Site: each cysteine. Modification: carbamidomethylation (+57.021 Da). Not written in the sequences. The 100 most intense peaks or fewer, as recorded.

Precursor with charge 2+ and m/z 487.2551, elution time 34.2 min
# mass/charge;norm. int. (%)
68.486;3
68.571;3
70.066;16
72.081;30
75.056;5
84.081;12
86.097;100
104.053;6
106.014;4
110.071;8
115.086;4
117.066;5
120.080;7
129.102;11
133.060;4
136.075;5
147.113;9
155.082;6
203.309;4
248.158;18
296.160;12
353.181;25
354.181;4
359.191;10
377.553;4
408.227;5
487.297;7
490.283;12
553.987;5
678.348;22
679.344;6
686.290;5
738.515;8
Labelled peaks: 147.113 is y1 +K, 248.158 is y2 +T, 490.283 is y4 +IE, 678.348 is y6 +GM, 296.160 is b3 +(-17.03)-QAL, 353.181 is b4 +G, 129.102 is y1-H2O, 359.191 is y3-H2O, 155.082 is a2, 84.081 is immonium K-NH3, 86.097 is immonium L/I, 104.053 is immonium M, 354.181 is b4 M+1
First choice: (-17.03)-QALGMIETK (0.99)
Formula: C42H72N10O14S
Theoretical neutral mass: 972.4950 Da
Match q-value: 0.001
Precursor neutral mass: 972.496 Da

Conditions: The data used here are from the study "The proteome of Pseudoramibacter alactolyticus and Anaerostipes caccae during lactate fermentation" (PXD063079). The study covers Anaerostipes caccae and Pseudoramibacter alactolyticus. Sample conditions: material: cells; time: mid-exponential phase. Protease for the digest: trypsin. Precursors were fragmented using HCD; instrument: Q Exactive.